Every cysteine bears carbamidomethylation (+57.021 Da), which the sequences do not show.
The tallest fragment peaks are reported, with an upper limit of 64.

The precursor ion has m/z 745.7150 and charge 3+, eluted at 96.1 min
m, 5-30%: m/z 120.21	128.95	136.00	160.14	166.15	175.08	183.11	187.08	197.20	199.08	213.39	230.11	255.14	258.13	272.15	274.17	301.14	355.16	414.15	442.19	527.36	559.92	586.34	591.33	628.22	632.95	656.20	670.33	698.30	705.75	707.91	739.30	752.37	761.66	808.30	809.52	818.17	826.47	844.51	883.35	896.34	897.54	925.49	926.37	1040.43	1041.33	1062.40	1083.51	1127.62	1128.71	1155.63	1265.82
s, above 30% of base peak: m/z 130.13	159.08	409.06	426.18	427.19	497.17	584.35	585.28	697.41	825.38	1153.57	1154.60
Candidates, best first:
1. IGEARPDWLDWAQLSAPGPR, firm
Calculated mass: 2234.1232 Da
Share of listed intensity explained: 47%
Cleavages seen: 12 of 19
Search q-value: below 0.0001
From protein: Acetoacetyl-CoA synthase (MSMEG_6024, A0R511)
Precursor neutral mass: 2234.123 Da
Residues whose order the peaks leave open: I1-R5, P6-D7, L9-D10, P17-G18
Matched peaks: y1 175.08, y2 272.15, y4 426.18, y5 497.17, y6 584.35, y7 697.41, y8 825.38, y9 896.34, y12^2 656.20, b5 527.36, b7 739.30, b8 925.49, b10 1153.57, b11^2 670.33, b12^2 705.75, y8-17 808.30, y2-17 or b5-18^2 255.14, W immonium 159.08, y7 iso1 698.30, b8 iso1 926.37, b10 iso1 1154.60

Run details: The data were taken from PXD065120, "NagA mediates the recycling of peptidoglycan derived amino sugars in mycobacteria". This sample is of Mycolicibacterium smegmatis origin. Peptides were produced with trypsin as the protease. The spectra were recorded on Orbitrap Fusion. Expect fragment mass errors of up to 0.5 m/z.